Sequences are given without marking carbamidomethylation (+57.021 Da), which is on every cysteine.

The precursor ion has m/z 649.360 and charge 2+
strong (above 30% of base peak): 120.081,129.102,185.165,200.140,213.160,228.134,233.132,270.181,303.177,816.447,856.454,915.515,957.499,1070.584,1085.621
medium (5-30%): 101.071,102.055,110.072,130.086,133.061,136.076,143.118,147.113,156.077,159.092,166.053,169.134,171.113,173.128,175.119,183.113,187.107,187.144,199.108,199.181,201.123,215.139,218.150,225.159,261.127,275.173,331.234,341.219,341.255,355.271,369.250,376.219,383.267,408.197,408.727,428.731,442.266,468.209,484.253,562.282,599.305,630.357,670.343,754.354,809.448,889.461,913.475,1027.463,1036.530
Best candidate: NLITPELVDQR
ID confidence: 99%
Elemental formula: C56H96N16O19
Calculated mass: 1296.7038 Da
Bond coverage: 6 of 10
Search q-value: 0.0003
Protein: 4,5:9,10-diseco-3-hydroxy-5,9,17-trioxoandrosta-1(10),2-diene-4-oate hydrolase (hsaD, P9WNH5)
Species: Mycobacterium tuberculosis
Measured neutral mass: 1296.705 Da
Fragment matches: 175.119 = y1; 303.177 = y2; 630.357 = y5; 856.454 = y7; 428.731 = y7²⁺; 957.499 = y8; 1070.584 = y9; 228.134 = b2; 341.219 = b3; 442.266 = b4; 200.140 = a2; 101.071 = imm Q; 102.055 = imm E

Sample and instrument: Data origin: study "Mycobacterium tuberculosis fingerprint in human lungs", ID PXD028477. The study covers Homo sapiens and Mycobacterium tuberculosis H37Rv. The sample: material: exhaled breath condensate; extract: total protein, trypsin digest. The protease used was trypsin. Run on Q Exactive HF-X.